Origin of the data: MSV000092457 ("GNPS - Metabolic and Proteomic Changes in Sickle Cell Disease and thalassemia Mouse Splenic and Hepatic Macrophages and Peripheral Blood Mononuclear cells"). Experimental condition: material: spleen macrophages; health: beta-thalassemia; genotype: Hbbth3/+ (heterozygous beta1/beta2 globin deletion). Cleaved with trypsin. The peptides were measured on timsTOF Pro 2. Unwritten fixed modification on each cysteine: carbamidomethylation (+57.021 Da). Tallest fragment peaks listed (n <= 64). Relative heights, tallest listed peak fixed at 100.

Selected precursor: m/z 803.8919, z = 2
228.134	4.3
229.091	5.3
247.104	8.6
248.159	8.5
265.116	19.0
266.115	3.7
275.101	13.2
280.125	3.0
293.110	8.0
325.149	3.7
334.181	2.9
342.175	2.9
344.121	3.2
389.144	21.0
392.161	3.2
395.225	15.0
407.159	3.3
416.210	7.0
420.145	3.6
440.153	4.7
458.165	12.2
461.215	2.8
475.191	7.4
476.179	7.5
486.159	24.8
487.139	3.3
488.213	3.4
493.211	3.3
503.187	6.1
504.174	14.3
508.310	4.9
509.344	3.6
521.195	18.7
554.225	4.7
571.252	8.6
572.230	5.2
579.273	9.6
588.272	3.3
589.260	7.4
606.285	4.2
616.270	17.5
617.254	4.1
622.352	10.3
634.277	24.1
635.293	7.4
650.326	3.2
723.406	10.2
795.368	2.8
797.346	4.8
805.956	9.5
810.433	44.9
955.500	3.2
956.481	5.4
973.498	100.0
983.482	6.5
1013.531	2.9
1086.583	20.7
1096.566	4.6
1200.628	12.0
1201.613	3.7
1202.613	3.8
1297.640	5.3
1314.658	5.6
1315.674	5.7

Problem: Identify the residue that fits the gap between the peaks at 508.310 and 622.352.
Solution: Delta = 114.042; match: asparagine (N) (residue mass 114.043).

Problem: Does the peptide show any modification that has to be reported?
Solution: The answer is no.

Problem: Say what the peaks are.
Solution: 248.159 = y2 | 395.225 = y3 | 508.310 = y4 | 622.352 = y5 | 723.406 = y6 | 810.433 = y7 | 973.498 = y8 | 1086.583 = y9 | 1200.628 = y10 | 1314.658 = y11 | 293.110 = b2 | 407.159 = b3 | 521.195 = b4 | 634.277 = b5 | 797.346 = b6 | 955.500 = y8-H2O | 956.481 = y8-NH3 | 1297.640 = y11-NH3 | 275.101 = b2-H2O | 389.144 = b3-H2O | 503.187 = b4-H2O | 504.174 = b4-NH3 | 616.270 = b5-H2O | 617.254 = b5-NH3 | 265.116 = a2 | 606.285 = a5 | 795.368 = precursor-NH3^2 | 228.134 = internal-NI | 229.091 = internal-NN | 342.175 = internal-NNI | 416.210 = internal-STNI

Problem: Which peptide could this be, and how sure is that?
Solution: EYNNIYSTNIFTK - high, 99%

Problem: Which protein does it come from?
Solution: Arylsulfatase B (Arsb, P50429), residues 206 to 218.

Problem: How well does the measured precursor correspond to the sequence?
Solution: From the calculated m/z, 803.8910, an error of +1.1 ppm follows.

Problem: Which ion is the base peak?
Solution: The signal at m/z 973.498 corresponds to y8, namely the last 8 residues (YSTNIFTK), charge 1+.

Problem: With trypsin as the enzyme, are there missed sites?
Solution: Zero.